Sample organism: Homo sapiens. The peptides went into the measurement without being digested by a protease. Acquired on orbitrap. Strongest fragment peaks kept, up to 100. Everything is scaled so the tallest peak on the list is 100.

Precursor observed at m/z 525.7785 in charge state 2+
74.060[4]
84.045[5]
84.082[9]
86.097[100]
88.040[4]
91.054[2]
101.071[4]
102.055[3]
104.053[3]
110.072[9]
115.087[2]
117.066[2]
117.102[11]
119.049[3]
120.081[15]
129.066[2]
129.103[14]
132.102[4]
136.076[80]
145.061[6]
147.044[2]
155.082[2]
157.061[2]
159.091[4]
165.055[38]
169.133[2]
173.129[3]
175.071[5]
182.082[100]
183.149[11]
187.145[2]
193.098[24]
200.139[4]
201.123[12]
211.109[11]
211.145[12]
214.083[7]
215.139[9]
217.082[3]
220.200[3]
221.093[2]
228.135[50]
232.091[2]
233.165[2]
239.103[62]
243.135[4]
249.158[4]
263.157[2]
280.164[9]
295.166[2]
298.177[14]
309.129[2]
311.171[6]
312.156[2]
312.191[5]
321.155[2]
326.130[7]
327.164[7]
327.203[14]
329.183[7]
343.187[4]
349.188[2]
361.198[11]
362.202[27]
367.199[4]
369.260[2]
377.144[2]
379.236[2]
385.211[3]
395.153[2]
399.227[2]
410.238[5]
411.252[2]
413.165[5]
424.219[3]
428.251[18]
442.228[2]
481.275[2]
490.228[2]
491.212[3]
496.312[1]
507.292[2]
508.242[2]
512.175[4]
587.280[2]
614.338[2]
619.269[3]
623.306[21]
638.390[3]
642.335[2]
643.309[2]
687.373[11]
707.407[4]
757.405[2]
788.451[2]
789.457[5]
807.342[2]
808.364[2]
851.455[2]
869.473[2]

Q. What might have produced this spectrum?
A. VQVTPLSSGY
Chance of being right: 99%

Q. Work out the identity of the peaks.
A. [(74.060, "T immonium"), (84.045, "Q-NH3 immonium"), (86.097, "L/I immonium"), (101.071, "Q immonium"), (117.066, "internal SG-CO"), (136.076, "Y immonium"), (145.061, "internal SG"), (157.061, "internal SS-H2O"), (173.129, "internal VT-CO"), (175.071, "internal SS"), (182.082, "y1"), (183.149, "internal PL-CO"), (200.139, "a2"), (201.123, "internal VT"), (211.109, "b2-NH3"), (211.145, "internal PL"), (214.083, "internal SSG-H2O"), (221.093, "y2-H2O"), (228.135, "b2"), (232.091, "internal SSG"), (239.103, "y2"), (280.164, "internal VTP-H2O"), (298.177, "internal VTP"), (311.171, "internal QVT-H2O"), (312.191, "internal TPL"), (327.203, "b3"), (329.183, "internal QVT"), (385.211, "internal PLSS"), (395.153, "y4-H2O"), (399.227, "internal TPLS"), (410.238, "b4-H2O"), (413.165, "y4"), (428.251, "b4"), (442.228, "internal PLSSG"), (507.292, "b5-H2O"), (508.242, "y5-H2O"), (623.306, "y6"), (638.390, "b6"), (707.407, "b7-H2O"), (851.455, "b9-H2O"), (869.473, "b9")]